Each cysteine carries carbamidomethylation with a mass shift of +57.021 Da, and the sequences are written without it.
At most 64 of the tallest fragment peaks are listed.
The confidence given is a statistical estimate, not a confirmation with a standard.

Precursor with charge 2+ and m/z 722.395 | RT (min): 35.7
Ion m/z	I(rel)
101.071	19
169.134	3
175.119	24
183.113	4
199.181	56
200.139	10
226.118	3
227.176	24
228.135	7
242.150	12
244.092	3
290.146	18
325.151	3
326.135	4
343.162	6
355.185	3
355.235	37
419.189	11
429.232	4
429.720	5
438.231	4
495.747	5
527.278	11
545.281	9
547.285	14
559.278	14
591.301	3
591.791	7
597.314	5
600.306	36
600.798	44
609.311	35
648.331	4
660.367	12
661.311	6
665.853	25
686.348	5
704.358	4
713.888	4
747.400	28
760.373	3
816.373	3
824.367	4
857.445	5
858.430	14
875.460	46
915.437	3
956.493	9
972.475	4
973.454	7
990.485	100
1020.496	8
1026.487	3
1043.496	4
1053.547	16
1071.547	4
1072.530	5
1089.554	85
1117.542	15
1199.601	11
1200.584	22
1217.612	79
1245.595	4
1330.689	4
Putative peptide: IIQVDQSLKEDR (0.99)
Mods: none
Molecular formula: C61H106N18O22
Theoretical neutral mass: 1442.7729 Da
Cleavages seen: 11 of 11
Taxon: Toxoplasma gondii
Residues the ladder does not order: none
Fragment annotation:
immonium Q: 101.071
y1: 175.119
a2: 199.181
int QV-CO: 200.139
b2: 227.176
int QV: 228.135
int IQ: 242.150
int DQ: 244.092
y2: 290.146
int QVD: 343.162
b3: 355.235
y3: 419.189
y7-H2O²⁺: 429.232
y7-NH3²⁺: 429.720
y7²⁺: 438.231
y8²⁺: 495.747
y9²⁺: 545.281
y4: 547.285
y10-H2O²⁺: 600.306
y10-NH3²⁺: 600.798
y10²⁺: 609.311
y5: 660.367
y11²⁺: 665.853
p-NH3²⁺: 713.888
y6: 747.400
y7-H2O: 857.445
y7-NH3: 858.430
y7: 875.460
y8-H2O: 972.475
y8-NH3: 973.454
y8: 990.485
y9-H2O: 1071.547
y9-NH3: 1072.530
y9: 1089.554
y10-H2O: 1199.601
y10-NH3: 1200.584
y10: 1217.612
y11: 1330.689

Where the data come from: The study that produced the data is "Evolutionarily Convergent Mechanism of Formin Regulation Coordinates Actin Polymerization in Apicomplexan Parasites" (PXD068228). This one is from Toxoplasma gondii ME49. Sample conditions: strain: ME49; extract: in-gel tryptic digest. Digestion enzyme: trypsin. Instrument | Orbitrap Eclipse.